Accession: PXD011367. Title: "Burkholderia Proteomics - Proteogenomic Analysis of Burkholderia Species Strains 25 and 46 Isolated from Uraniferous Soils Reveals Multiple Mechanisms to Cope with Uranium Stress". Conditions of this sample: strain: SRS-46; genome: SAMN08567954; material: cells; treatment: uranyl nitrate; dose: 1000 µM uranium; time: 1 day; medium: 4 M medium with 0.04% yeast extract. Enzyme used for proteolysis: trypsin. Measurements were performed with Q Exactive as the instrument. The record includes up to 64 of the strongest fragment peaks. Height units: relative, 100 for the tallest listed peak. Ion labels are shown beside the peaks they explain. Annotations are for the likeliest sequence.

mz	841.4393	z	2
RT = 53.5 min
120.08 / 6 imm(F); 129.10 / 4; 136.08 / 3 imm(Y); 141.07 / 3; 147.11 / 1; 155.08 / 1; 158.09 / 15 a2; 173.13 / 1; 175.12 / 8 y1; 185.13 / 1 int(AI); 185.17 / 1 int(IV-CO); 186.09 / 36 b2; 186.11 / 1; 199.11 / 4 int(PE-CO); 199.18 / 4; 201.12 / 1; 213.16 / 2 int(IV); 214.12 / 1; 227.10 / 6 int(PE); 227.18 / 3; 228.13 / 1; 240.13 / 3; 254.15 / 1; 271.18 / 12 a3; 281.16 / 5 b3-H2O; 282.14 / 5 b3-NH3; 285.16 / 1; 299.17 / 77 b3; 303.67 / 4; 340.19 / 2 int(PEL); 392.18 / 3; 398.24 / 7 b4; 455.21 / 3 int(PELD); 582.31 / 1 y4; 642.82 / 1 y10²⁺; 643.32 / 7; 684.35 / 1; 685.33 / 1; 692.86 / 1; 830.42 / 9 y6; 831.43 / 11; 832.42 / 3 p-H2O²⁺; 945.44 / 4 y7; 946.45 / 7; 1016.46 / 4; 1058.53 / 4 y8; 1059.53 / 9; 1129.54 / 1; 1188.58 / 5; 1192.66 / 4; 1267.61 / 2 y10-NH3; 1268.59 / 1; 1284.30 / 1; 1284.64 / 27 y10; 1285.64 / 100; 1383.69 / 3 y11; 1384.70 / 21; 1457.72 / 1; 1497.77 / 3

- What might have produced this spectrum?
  {"NAIVPELDFTYMIR": 0.99}

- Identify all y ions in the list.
  y1, y4, y6, y7, y8, y10 and y11.

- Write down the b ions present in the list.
  b2, b3 and b4.